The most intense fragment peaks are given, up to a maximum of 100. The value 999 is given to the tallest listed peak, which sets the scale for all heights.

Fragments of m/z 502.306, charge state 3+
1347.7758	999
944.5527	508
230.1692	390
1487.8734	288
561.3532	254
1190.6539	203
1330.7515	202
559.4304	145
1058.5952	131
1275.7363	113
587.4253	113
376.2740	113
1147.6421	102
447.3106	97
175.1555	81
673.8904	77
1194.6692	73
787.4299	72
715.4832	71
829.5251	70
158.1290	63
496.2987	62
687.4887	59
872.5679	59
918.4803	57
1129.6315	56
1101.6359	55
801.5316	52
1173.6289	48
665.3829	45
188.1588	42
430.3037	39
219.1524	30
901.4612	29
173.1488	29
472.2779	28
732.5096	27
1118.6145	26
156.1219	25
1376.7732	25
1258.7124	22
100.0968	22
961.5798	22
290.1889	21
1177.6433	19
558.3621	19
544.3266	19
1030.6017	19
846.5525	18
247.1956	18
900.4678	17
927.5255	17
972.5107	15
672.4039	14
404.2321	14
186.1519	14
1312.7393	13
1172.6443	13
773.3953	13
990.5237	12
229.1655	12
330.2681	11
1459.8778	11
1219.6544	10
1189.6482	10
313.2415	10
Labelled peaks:
- whole tag, 230.1692
- y1+, 376.2740
- y2+, 447.3106
- precursor-H2O+++, 496.2987
- y3-NH3+, 544.3266
- a1+, 559.4304
- y3+, 561.3532
- b1+, 587.4253
- a2+, 687.4887
- b2+, 715.4832
- y5-NH3+, 773.3953
- a3+, 801.5316
- b3+, 829.5251
- y6-H2O+, 900.4678
- y6-NH3+, 901.4612
- y6+, 918.4803
- b4-NH3+, 927.5255
- b4+, 944.5527
- a5+, 1030.6017
- b5+, 1058.5952
- a6+, 1101.6359
- b6+, 1129.6315
Ranking: {"(+229.16)-K(+229.16)QNDNAK(+229.16)": "very high"}
Modifications: a TMT 6/10/11-plex tag on the N-terminus, a TMT 6/10/11-plex tag on K1 and a TMT 6/10/11-plex tag on K7 | Formula: C56[13C]12H116N15[15N]3O19 | Calculated monoisotopic mass: 1503.8978 Da | Share of listed intensity explained: 44% | Neutral mass: 1503.896 Da

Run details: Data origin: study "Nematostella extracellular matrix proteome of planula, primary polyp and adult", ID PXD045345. Species sampled: Nematostella vectensis. The protease used was trypsin. The mass spectrometer used for acquisition was Q Exactive.